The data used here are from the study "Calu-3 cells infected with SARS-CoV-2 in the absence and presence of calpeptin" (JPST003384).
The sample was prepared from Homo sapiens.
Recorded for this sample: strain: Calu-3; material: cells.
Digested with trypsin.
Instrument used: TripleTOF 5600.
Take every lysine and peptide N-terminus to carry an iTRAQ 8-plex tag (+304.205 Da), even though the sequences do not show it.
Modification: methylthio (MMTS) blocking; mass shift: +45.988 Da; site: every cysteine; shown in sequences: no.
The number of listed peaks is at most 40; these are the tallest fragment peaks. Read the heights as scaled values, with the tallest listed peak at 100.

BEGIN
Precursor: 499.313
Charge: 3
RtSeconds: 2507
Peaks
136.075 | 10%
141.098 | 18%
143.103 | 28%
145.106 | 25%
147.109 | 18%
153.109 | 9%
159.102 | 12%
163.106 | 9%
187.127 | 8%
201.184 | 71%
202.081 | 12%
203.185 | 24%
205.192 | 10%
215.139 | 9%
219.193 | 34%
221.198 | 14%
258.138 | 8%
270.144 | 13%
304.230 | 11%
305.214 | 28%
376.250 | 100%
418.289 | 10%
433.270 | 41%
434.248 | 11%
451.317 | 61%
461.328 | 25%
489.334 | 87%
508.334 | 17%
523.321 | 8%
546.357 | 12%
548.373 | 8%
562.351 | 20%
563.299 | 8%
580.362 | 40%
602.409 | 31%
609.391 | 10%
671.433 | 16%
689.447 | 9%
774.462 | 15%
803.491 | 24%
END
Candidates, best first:
1) ALLSNIEK (confidence 99%)
Modified residues: only the fixed ones
Formula: C53[13C]14H118N16[15N]2O19
Calculated monoisotopic mass: 1494.9231 Da
Share of listed intensity explained: 46%
Cleavages seen: 7 of 7
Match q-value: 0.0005
Taxon: Homo sapiens
Order not shown by the fragments: none
Assignments: y1 = 451.32; y2 = 580.36; b1 = 376.25; b2 = 489.33; b3 = 602.41; b4 = 689.45; b5 = 803.49; y2-H2O = 562.35; b4-H2O = 671.43; internal-SN = 202.08; tag ion = 305.21